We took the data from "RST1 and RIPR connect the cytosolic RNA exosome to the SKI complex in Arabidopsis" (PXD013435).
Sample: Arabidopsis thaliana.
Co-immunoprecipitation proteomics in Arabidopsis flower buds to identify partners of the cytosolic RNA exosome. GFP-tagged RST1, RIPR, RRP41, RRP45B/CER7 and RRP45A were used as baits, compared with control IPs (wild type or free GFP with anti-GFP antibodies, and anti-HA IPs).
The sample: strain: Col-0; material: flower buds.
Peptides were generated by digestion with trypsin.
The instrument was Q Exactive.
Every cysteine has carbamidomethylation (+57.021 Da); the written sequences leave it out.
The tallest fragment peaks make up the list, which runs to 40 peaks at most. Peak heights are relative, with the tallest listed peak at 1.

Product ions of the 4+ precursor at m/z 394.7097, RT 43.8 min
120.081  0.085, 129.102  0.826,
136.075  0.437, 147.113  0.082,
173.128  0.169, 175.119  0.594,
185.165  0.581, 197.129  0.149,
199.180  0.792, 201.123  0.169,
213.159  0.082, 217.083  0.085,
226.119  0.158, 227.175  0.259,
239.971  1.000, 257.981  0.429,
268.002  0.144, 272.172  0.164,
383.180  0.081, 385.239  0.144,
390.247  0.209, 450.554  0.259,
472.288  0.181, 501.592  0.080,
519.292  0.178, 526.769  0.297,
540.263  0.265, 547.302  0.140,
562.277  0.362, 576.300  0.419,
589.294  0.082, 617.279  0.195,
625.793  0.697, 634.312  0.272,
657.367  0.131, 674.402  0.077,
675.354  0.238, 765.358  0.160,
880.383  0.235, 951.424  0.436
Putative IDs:
1. ILVGNKADMDESKR, 99%
PTMs: none | Calculated monoisotopic mass: 1574.8086 Da | Precursor mass error: +0.7 ppm | Share of listed intensity explained: 47% | Observed mass: 1574.810 Da
Explained peaks:
- y1, 175.119
- y3, 390.247
- y4, 519.292
- y5, 634.312
- y6, 765.358
- y6^2, 383.180
- y7, 880.383
- y8, 951.424
- y9^2, 540.263
- y11^2, 625.793
- y12^3, 450.554
- b2, 227.175
- y5-NH3, 617.279
- a2, 199.180
- internal-LV-CO, 185.165
- internal-LV, 213.159
- internal-ES, 217.083